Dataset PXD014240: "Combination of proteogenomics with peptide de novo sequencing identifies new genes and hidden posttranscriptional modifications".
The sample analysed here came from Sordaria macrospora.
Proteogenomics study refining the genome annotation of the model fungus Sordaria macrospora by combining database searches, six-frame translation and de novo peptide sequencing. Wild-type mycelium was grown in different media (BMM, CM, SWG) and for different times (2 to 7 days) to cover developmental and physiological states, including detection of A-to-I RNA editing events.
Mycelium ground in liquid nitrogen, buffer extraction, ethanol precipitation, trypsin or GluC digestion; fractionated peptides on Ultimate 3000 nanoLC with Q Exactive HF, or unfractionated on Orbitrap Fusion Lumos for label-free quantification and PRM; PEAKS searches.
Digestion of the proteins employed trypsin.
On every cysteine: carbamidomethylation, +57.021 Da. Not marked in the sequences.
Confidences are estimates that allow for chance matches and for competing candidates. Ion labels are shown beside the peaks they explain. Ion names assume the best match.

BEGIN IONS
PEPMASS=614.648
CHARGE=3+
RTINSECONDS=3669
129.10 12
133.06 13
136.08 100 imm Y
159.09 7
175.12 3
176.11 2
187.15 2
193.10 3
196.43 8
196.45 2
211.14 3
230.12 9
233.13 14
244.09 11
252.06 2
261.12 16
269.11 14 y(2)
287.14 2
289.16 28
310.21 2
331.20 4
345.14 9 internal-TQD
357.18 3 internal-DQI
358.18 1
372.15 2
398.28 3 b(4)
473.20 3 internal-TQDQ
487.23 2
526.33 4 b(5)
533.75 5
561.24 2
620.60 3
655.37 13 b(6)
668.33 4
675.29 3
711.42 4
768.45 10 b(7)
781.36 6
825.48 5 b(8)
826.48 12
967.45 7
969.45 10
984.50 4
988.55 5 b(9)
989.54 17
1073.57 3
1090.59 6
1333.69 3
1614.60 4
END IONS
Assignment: KGVLQELGYTQDQIYS
ID confidence: probable
Other candidates: none found
Elemental formula: C82H128N20O28
Calculated mass: 1840.9207 Da
Intensity explained: 41%
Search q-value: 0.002
Protein: NADH-cytochrome b5 reductase (SMACR_03076, A0A8S8ZR34)
Position in protein: 314-329
Neutral mass: 1840.922 Da
Cleavage: one end was not made by the enzyme